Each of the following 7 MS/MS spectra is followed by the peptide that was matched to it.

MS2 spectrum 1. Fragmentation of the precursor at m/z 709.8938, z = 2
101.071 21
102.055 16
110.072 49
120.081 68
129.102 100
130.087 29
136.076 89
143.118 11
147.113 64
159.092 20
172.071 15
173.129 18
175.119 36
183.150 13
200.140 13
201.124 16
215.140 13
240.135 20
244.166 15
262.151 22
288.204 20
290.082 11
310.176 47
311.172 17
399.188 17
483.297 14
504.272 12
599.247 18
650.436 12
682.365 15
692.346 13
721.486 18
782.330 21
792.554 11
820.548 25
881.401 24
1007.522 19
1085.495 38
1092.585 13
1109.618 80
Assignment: GRLPLLAVC[Propionamide]DYK
How sure: 0.99
Modifications: propionamide on C9; Elemental formula: C64H107N17O17S; Calculated mass: 1417.7752 Da; Precursor error: -1.5 ppm; Measured neutral mass: 1417.773 Da; Order taken from the database: G1-L3, P4-L6, C9-D10
Fragment ions: 147.113 (y1 +K); 310.176 (y2 +Y); 599.247 (y4 +C[Propionamide]D); 1092.585 (y9); 650.436 (b6); 721.486 (b7 +A); 820.548 (b8 +V); 1109.618 (b10 +C[Propionamide]D); 129.102 (y1-H2O); 130.087 (y1-NH3); 136.076 (imm(Y))

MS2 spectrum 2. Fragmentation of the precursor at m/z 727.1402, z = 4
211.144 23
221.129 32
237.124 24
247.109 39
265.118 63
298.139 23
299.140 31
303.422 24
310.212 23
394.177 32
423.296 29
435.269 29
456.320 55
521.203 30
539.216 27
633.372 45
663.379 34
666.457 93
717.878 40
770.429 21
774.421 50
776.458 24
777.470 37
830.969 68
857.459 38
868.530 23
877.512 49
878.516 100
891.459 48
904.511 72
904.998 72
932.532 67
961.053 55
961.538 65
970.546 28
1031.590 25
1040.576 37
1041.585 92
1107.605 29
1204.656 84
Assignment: EYYTLDSILFLLNNVHLSHPVYVR
How sure: 0.90
Modifications: none; Elemental formula: C137H205N33O37; Calculated mass: 2904.5174 Da; Precursor error: +4.9 ppm; Measured neutral mass: 2904.532 Da; Order taken from the database: E1-I8, N13-V15, P20-R24
Fragment ions: 633.372 (y5); 770.429 (y6 +H); 857.459 (y7 +S); 970.546 (y8 +L); 1107.605 (y9 +H); 717.878 (y12++ +NNV); 774.421 (y13++ +L); 830.969 (y14++ +L); 904.511 (y15++ +F); 961.053 (y16++ +L); 539.216 (b4-H2O); 265.118 (a2)

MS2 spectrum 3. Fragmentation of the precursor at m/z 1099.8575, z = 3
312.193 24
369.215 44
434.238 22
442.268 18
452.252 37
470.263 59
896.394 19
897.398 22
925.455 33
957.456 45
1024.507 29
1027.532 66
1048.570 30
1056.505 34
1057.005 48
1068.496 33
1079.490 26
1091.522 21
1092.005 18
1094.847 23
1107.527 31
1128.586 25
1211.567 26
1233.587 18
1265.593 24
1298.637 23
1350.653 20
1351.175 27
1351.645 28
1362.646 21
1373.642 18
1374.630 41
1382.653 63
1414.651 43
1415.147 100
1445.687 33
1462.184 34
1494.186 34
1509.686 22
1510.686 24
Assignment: TPIGTPAMNMATPTPGHIM[Oxidation]SM[Oxidation]TPEQLQAWR
How sure: 0.90
Modifications: oxidation on M19 and oxidation on M21; Elemental formula: C141H225N39O44S4; Calculated mass: 3296.5450 Da; Precursor error: +1.7 ppm; Measured neutral mass: 3296.551 Da; Order taken from the database: T1-I3, P6-T12, P13-T14, P15-I18, S20-M21, P23-R30
Fragment ions: 1027.532 (y8); 1128.586 (y9 +T); 1362.646 (y11 +SM[Oxidation]); 1509.686 (y12 +M[Oxidation]); 957.456 (y16++); 1056.505 (y18++ +PT); 1414.651 (y25++); 312.193 (b3 +TPI); 369.215 (b4 +G); 470.263 (b5 +T); 1445.687 (y12-CH4SO); 925.455 (y16-CH4SO++); 1024.507 (y18-CH4SO++); 1382.653 (y25-CH4SO++); 452.252 (b5-H2O); 1068.496 (b11-NH3); 1265.593 (b13-H2O); 442.268 (a5); 1057.005 (y18++ 13C); 1415.147 (y25++ 13C); 1510.686 (y12 13C)

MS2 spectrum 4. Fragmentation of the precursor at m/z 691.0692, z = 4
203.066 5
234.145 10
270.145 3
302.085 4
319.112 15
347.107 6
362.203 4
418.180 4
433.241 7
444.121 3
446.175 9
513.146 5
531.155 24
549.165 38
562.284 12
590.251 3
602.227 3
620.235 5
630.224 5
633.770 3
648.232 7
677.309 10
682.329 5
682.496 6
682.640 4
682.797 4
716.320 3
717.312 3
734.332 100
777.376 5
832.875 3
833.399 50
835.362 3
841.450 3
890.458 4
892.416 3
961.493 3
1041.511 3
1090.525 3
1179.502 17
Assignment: ASNGNARPETVTNDDEEALDEETKR
How sure: 0.90
Modifications: none; Elemental formula: C109H177N35O49; Calculated mass: 2760.2434 Da; Precursor error: +1.5 ppm; Measured neutral mass: 2760.248 Da; Order taken from the database: A1-V11, T12-E16, D20-E22, T23-R25
Fragment ions: 777.376 (y6); 890.458 (y7 +L); 961.493 (y8 +A); 1090.525 (y9 +E); 832.875 (y14++); 1179.502 (b22++); 716.320 (y12-H2O++)

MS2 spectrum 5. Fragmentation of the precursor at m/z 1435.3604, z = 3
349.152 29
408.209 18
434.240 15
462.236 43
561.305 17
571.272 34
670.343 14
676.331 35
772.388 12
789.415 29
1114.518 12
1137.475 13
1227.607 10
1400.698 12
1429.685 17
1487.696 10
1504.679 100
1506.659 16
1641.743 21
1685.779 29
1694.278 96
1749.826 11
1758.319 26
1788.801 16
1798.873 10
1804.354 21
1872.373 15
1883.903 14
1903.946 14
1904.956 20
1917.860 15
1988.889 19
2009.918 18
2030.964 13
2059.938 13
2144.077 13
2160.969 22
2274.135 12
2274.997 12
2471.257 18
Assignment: SFNIVDIKPANMEELTEVITAAEFHPNSC[Propionamide]NTFVYSSSK
How sure: 0.90
Modifications: propionamide on C29; Elemental formula: C190H291N47O63S2; Calculated mass: 4303.0453 Da; Precursor error: +3.3 ppm; Measured neutral mass: 4303.059 Da; Order taken from the database: S1-N3, P9-M12, E13-I19, P26-F32, S35-K38
Fragment ions: 408.209 (y4); 571.272 (y5 +Y); 670.343 (y6 +V); 1504.679 (y13); 1641.743 (y14 +H); 1788.801 (y15 +F); 1917.860 (y16 +E); 1988.889 (y17 +A); 2059.938 (y18 +A); 2160.969 (y19 +T); 1487.696 (y26++); 1694.278 (y30++); 1758.319 (y31++ +K); 1872.373 (y33++ +DI); 349.152 (b3 +SFN); 462.236 (b4 +I); 561.305 (b5 +V); 676.331 (b6 +D); 789.415 (b7 +I); 1400.698 (b25++); 1685.779 (y30-NH3++); 1749.826 (y31-NH3++); 772.388 (b7-NH3); 434.240 (a4); 1429.685 (prec-NH3+++)

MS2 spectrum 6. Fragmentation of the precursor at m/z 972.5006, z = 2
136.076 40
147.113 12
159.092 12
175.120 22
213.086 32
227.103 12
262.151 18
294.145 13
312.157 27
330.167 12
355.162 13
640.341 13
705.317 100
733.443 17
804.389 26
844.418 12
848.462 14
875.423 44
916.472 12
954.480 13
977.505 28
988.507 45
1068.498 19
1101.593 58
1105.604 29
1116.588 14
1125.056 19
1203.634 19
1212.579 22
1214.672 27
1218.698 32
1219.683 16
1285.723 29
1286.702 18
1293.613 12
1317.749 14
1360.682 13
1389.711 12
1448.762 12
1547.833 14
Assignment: ISPEQWSSLLYGDLAHK
How sure: 0.90
Modifications: none; Elemental formula: C89H134N22O27; Calculated mass: 1942.9789 Da; Precursor error: +4.0 ppm; Measured neutral mass: 1942.987 Da; Order taken from the database: I1-Q5, S8-Y11, G12-H16
Fragment ions: 147.113 (y1 +K); 640.341 (y6); 1116.588 (y10); 1203.634 (y11 +S); 1389.711 (y12 +W); 136.076 (imm(Y)); 159.092 (imm(W))

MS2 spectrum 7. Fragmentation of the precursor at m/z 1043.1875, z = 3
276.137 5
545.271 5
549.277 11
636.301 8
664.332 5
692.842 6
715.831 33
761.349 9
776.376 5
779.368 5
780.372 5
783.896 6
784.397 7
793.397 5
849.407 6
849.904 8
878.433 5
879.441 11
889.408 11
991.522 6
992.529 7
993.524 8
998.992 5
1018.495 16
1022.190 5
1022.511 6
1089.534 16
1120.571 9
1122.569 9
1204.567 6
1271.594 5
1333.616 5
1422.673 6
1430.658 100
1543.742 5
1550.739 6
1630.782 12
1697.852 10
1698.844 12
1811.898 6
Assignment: M[Oxidation]KEEQVQGPVELLSIPEDAPEKDWTSR
How sure: 0.99
Modifications: oxidation on M1; Elemental formula: C135H215N35O48S; Calculated mass: 3126.5179 Da; Precursor error: +7.3 ppm; Measured neutral mass: 3126.541 Da; Order taken from the database: M1-K2, E3-V6, G8-E11, P20-D23, W24-R27
Fragment ions: 549.277 (y4); 1018.495 (y8); 1089.534 (y9 +A); 545.271 (y9++); 1204.567 (y10 +D); 1333.616 (y11 +E); 1430.658 (y12 +P); 715.831 (y12++); 1543.742 (y13 +I); 1630.782 (y14 +S); 276.137 (b2 +M[Oxidation]K); 761.349 (b6); 889.408 (b7 +Q); 1271.594 (b11); 636.301 (b11++); 692.842 (b12++ +L); 783.896 (b14-H2O++); 784.397 (b14-H2O++ 13C)

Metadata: Taxonomy: Homo sapiens. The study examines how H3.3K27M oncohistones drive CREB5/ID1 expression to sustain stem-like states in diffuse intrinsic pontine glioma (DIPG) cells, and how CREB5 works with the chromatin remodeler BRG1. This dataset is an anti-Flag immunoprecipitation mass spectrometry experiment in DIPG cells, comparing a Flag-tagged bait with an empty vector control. Cleaved with trypsin. Mass spectrometer Q Exactive HF, fragmentation HCD.